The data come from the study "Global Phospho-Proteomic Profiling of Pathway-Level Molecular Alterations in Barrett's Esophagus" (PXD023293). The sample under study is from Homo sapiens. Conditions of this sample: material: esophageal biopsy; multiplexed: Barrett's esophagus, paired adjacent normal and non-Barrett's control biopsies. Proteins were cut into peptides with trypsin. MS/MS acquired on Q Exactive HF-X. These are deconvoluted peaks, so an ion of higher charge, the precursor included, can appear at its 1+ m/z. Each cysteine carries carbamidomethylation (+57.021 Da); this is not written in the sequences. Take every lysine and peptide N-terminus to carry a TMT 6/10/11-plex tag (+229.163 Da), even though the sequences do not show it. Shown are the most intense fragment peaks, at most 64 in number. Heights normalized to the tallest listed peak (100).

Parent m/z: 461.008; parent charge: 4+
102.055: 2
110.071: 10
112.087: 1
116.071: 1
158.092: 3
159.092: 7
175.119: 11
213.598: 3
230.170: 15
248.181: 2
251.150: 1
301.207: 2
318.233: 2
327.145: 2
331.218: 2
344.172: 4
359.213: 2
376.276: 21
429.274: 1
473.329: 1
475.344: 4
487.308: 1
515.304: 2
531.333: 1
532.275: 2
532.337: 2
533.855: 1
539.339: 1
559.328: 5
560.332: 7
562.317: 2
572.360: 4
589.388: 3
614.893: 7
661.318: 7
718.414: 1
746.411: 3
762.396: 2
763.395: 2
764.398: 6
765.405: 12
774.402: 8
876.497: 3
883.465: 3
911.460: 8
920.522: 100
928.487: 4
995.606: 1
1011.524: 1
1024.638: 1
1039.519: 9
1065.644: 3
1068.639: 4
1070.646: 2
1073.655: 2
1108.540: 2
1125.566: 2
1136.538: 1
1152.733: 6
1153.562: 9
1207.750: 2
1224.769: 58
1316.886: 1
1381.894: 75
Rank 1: ACAELHQNVNVK (confident)
Theoretical neutral mass: 1840.0031 Da | Order taken from the database: C2-A3
Fragment annotation:
102.06 → E immonium
110.07 → H immonium
230.17 → tag ion
301.21 → b(1)
376.28 → y(1)
475.34 → y(2)
532.28 → b(3)
572.36 → y(3)-NH3
589.39 → y(3)
661.32 → b(4)
746.41 → a(5)
762.40 → y(11)-NH3^2
774.40 → b(5)
883.47 → a(6)
911.46 → b(6)
1011.52 → a(7)
1039.52 → b(7)
1125.57 → a(8)
1136.54 → b(8)-NH3
1153.56 → b(8)